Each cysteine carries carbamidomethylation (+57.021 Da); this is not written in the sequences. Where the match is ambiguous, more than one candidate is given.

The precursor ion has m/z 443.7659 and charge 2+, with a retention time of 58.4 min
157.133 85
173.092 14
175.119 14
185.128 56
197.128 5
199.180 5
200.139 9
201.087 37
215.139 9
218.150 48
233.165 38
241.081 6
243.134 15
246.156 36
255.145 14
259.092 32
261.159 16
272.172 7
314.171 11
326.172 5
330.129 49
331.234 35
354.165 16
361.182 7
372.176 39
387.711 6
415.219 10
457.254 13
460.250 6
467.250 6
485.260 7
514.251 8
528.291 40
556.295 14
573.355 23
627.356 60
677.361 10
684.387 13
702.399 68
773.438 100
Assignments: y2 +AK at 218.150; y3 +I at 331.234; y5 +EL at 573.355; y6 +E at 702.399; y7 +A at 773.438; b2 +IA at 185.128; b3 +E at 314.171; b5 +EL at 556.295; y2-18 at 200.139; y6-18 at 684.387; a2 at 157.133; internal AE-28 at 173.092; internal AE at 201.087; internal EL-28 at 215.139; internal EE-18 at 241.081; internal EL at 243.134; internal EE at 259.092; internal AEE at 330.129; internal EEL-18 at 354.165; internal EEL at 372.176; internal EELI at 485.260
Sequence: IAEELIAK
Match confidence: high
Lower-ranked matches: n/a
Share of listed intensity explained: 69%
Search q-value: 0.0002
Source protein: Branched-chain amino acid ABC transporter, periplasmic substrate-binding protein (SPO0825, Q5LV77)
Taxon: Ruegeria pomeroyi
Precursor neutral mass: 885.517 Da

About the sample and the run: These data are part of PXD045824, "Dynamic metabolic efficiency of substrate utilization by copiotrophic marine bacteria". The study covers Alteromonas macleodii and Ruegeria pomeroyi DSS-3. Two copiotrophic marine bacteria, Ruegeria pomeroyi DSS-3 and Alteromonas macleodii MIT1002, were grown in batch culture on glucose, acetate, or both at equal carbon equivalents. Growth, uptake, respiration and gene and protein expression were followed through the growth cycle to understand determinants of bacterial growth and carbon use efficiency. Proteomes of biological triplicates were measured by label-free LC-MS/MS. Sample details: strain: DSS-3; material: cells; medium: acetate. The enzyme used for digestion was trypsin. MS instrument: Orbitrap Fusion.